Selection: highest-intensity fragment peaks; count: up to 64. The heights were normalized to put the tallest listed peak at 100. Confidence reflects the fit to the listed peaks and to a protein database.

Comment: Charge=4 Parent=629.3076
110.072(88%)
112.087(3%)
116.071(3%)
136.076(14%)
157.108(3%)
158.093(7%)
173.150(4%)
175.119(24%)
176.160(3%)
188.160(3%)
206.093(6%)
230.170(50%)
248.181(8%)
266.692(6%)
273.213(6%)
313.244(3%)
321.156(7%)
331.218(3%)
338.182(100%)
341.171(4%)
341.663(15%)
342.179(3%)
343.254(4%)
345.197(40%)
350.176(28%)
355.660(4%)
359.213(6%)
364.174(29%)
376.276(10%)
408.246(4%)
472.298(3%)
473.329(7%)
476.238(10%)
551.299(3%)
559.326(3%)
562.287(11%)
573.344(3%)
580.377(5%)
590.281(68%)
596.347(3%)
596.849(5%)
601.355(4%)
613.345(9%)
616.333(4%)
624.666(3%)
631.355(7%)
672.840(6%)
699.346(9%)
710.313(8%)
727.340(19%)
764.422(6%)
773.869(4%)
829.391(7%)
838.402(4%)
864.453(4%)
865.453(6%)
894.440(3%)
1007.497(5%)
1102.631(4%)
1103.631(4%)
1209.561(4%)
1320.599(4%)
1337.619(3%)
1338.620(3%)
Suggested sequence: [TMT6plex]-N[Deamidated]MNHIQSDNEYK[TMT6plex]QDYR [99%]
Mods: a TMT 6/10/11-plex tag on the N-terminus, deamidation on N1 and a TMT 6/10/11-plex tag on K12
Molecular formula: C101[13C]8H166N28[15N]2O36S
Calculated mass: 2513.2011 Da
Precursor error: +0.1 ppm
Intensity explained: 70%
Protein's organism: Mus musculus
Measured neutral mass: 2513.201 Da
Order not fixed by the main ion series: I5-Q6, S7-D8, N9-E10, Y11-D14
Marked peaks: 175.119 (y1), 338.182 (y2), 551.299 (y6^2+), 672.840 (y8^2+), 773.869 (y10^2+), 894.440 (y12^2+), 345.197 (b1), 476.238 (b2), 590.281 (b3), 727.340 (b4), 364.174 (b4^2+), 157.108 (y1-18), 158.093 (y1-17), 321.156 (y2-17), 829.391 (y11-17^2+), 710.313 (b4-17), 355.660 (b4-17^2+), 562.287 (a3), 699.346 (a4), 601.355 (internal-K[TMT6plex]QD), 110.072 (immonium H), 112.087 (immonium R-17), 136.076 (immonium Y), 230.170 (cleaved tag)

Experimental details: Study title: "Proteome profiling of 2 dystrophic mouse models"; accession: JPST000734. The sample derives from Mus musculus. Recorded for this sample: strain: C57BL/6 background; material: tibialis anterior muscle; health: mixed: healthy and Duchenne muscular dystrophy models; time: 16 weeks of age; multiplexed genotypes: wild type, mdx, mdx52 (3 mice each); fraction: IEF fraction 53. The digest was prepared with trypsin. Tandem mass spectra were obtained on Q Exactive by means of HCD fragmentation.